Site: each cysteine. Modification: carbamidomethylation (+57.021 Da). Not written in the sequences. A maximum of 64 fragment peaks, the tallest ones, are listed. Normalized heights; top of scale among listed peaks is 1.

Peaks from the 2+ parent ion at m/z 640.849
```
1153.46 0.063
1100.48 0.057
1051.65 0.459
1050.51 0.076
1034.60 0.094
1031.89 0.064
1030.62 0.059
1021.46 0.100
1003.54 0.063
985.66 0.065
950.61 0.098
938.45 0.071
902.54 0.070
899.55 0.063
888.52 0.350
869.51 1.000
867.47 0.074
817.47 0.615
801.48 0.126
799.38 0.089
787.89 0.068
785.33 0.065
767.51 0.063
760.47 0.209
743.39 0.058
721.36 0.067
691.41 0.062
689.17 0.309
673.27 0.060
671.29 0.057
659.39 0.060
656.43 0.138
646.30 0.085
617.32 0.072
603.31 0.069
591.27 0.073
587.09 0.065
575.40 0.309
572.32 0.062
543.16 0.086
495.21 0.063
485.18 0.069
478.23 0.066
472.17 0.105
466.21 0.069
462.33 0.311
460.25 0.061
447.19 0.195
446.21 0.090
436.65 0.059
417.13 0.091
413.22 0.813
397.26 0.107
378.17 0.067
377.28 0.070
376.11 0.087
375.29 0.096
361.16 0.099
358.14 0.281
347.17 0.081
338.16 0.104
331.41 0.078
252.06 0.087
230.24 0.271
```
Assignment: QTYAGNAITTIK (99%)
Intensity explained: 40%
Cleavages seen: 9 of 11
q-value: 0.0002
Order not fixed by the main ion series: Q1-T2, I11-K12
Fragment assignments: 230.24 is b2+, 361.16 is y3+, 375.29 is b3-H2O+, 446.21 is b4-H2O+, 447.19 is b4-NH3+, 462.33 is y4+, 575.40 is y5+, 617.32 is b6-H2O+, 646.30 is y6+, 743.39 is y7-NH3+, 760.47 is y7+, 801.48 is b8-H2O+, 817.47 is y8+, 888.52 is y9+, 902.54 is b9-H2O+, 1003.54 is b10-H2O+, 1021.46 is b10+, 1034.60 is y10-NH3+, 1051.65 is y10+

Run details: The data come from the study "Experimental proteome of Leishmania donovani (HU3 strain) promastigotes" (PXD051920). Species sampled: Leishmania donovani. Experimental condition: strain: HU3; material: promastigote cells; time: mid-logarithmic growth phase; medium: RPMI with 10% fetal bovine serum and hemin. Peptides were produced with trypsin as the protease. MS/MS acquired on LTQ Orbitrap Velos. MS2 resolution: low (0.5 m/z tolerance).